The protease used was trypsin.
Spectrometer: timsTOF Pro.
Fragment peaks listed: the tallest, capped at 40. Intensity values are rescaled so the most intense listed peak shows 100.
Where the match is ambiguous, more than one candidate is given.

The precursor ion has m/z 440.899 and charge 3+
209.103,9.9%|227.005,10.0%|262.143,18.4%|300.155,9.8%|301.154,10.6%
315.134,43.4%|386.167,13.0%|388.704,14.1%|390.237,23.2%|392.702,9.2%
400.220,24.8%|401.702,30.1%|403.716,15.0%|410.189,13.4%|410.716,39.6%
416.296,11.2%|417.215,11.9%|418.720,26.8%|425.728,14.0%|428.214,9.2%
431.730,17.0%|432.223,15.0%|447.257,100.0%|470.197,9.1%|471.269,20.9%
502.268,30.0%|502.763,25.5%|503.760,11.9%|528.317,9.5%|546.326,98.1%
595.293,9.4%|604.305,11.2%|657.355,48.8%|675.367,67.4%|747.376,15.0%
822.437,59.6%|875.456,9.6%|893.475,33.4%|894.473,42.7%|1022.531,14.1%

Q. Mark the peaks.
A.
| m/z | ion |
|---|---|
| 262.143 | y2 +DK |
| 390.237 | y3 +K |
| 447.257 | y4 +G |
| 546.326 | y5 +V |
| 675.367 | y6 +E |
| 822.437 | y7 +F |
| 893.475 | y8 +A |
| 604.305 | y11++ +GEQ |
| 300.155 | b3 +LGE |
| 428.214 | b4 +Q |
| 528.317 | y5-H2O |
| 657.355 | y6-H2O |
| 875.456 | y8-H2O |
| 502.268 | y9-H2O++ |
| 502.763 | y9-NH3++ |
| 595.293 | y11-H2O++ |
| 400.220 | a4 |
| 301.154 | int. GKD |
| 386.167 | int. GEQA |

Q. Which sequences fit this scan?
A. LGEQAFEVGKDK
ID confidence: very high
Close rivals: none

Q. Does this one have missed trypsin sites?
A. 1 altogether: after K10.

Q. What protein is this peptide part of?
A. Lea1-C (D4NWE1), residues 122 to 133; it is shared, with other genes numbering 5.